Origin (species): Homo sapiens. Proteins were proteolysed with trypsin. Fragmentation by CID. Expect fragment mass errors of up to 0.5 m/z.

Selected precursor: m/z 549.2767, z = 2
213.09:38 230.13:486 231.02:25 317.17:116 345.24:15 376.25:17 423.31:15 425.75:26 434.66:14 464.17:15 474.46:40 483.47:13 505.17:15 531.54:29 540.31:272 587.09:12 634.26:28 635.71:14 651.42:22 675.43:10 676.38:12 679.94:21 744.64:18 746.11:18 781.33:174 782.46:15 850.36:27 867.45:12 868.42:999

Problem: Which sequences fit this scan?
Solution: (+229.16)-FQEFSPN [98%]

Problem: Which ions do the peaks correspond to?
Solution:
- y2-NH3, 213.09
- y2, 230.13
- y3, 317.17
- prec-H2O 2+, 540.31
- b3, 634.26
- b4, 781.33
- b4 M+1, 782.46
- b5-H2O, 850.36
- b5, 868.42

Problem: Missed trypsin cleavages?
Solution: None were missed.